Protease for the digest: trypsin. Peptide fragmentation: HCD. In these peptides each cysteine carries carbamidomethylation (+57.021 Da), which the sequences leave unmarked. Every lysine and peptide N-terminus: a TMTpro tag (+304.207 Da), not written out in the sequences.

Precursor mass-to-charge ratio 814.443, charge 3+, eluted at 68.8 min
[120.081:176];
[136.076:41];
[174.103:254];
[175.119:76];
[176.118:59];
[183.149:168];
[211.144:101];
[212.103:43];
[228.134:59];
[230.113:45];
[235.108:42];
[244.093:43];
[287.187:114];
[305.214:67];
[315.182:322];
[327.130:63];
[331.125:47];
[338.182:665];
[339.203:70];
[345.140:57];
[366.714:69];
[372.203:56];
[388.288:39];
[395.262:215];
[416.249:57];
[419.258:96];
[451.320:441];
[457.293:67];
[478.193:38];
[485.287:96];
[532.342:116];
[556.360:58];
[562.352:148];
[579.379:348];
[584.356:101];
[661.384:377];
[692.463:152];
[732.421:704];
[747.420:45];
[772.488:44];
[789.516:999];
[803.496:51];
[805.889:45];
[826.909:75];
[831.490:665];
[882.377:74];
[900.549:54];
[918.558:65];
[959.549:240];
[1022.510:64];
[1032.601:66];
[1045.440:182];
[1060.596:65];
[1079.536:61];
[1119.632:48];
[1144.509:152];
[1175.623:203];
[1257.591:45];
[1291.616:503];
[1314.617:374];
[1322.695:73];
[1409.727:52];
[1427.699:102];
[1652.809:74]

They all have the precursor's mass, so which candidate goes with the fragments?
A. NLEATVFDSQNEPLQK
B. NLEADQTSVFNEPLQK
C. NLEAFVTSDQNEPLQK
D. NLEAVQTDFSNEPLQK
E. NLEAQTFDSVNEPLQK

(D)

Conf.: 99%
Ion assignments: 451.320 y1; 579.379 y2; 692.463 y3; 789.516 y4; 395.262 y4^2; 918.558 y5; 1032.601 y6; 1119.632 y7; 419.258 b1; 532.342 b2; 661.384 b3; 732.421 b4; 831.490 b5; 959.549 b6; 1060.596 b7; 1175.623 b8; 1322.695 b9; 1409.727 b10; 1652.809 b12; 562.352 y2-NH3; 772.488 y4-NH3; 900.549 y5-H2O; 803.496 a5; 183.149 int. PL-CO; 211.144 int. PL; 212.103 int. QT-H2O; 228.134 int. VQ; 230.113 int. QT; 235.108 int. FS; 244.093 int. NE; 327.130 int. QTD-H2O; 331.125 int. SNE; 339.203 int. PLQ; 345.140 int. QTD; 478.193 int. FSNE; 120.081 F immonium; 305.214 intact tag